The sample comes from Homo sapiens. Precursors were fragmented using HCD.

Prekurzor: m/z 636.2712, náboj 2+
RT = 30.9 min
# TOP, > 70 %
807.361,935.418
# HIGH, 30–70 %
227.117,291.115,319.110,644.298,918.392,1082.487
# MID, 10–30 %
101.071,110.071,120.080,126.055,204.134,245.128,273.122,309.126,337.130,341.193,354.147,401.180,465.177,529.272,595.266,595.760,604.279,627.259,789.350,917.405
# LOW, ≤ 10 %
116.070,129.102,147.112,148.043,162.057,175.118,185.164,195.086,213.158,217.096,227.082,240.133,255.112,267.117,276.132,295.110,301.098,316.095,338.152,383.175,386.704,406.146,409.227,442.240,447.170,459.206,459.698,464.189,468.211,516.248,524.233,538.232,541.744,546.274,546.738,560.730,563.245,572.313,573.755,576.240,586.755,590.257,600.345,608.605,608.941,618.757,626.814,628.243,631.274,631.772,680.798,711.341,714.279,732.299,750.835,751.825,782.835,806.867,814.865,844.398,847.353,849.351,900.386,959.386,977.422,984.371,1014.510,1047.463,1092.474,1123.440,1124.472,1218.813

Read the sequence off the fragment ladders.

The precursor m/z of 636.2712 at charge 2+ translates to a neutral mass of 1270.528 Da.

y ions: C-terminus first, starting mass water plus a proton (19.018):
y1 147.112: +128.094 = K
y2 204.134: +57.022 = G
y3 341.193: +137.059 = H
y4 442.240: +101.047 = T
y5 529.272: +87.032 = S
y6 644.298: +115.026 = D
y7 807.361: +163.063 = Y
y8 935.418: +128.057 = Q
y9 1082.487: +147.069 = F
Between the last y ion and the whole peptide (MH+): 189.05 = M(+15.99) with the terminal +42.01

In the b series, reading runs from the N-terminus and begins at a proton (1.007):
b(n) 465.177: +464.170 = a gap (residues unknown)
b(n) 628.243: +163.066 = Y

matched_peptide = [Acetyl]-M[Oxidation]FQYDSTHGK; calculated_mass = 1270.529 Da.

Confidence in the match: very high
What each peak is: 147.112 = y1, 204.134 = y2, 341.193 = y3, 442.240 = y4, 529.272 = y5, 644.298 = y6, 807.361 = y7, 935.418 = y8, 468.211 = y8^2, 1082.487 = y9, 541.744 = y9^2, 465.177 = b3, 628.243 = b4, 129.102 = y1-18, 789.350 = y7-18, 917.405 = y8-18, 918.392 = y8-17, 459.206 = y8-18^2, 459.698 = y8-17^2, 273.122 = b2-64, 319.110 = b2-18, 401.180 = b3-64, 447.170 = b3-18, 162.057 = a1, 309.126 = a2, 627.259 = precursor-18^2, 195.086 = int HG, 276.132 = int FQ, 101.071 = Q immonium, 110.071 = H immonium, 120.080 = F immonium